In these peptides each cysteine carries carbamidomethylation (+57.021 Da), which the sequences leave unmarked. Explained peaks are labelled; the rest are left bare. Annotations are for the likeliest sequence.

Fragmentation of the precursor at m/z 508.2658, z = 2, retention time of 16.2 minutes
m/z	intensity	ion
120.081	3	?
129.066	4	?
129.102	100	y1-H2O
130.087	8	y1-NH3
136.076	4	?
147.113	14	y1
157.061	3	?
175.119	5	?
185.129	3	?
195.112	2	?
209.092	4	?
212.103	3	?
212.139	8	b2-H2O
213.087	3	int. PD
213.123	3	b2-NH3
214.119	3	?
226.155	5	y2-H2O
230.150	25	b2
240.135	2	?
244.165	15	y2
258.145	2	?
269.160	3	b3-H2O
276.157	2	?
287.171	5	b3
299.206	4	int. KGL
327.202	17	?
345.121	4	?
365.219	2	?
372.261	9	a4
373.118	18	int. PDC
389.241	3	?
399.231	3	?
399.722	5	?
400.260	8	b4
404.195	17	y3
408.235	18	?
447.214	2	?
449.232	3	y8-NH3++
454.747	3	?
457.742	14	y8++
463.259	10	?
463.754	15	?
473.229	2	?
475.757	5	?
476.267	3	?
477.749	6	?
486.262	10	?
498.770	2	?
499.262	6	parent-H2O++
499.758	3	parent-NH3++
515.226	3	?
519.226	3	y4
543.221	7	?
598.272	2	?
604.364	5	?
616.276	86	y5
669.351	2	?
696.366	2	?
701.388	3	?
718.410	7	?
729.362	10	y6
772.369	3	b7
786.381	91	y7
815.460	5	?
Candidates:
#1 TKGLPDCPK | 0.99
Modifications: only the fixed ones
Monoisotopic mass: 1014.5168 Da
Measured neutral mass: 1014.517 Da
Order not shown by the fragments: none

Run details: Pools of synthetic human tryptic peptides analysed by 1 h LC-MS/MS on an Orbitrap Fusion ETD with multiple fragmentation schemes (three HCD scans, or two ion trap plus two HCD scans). Experimental condition: run type: standard. Fragmentation used: HCD. No biological sample was used; the peptides were synthesised.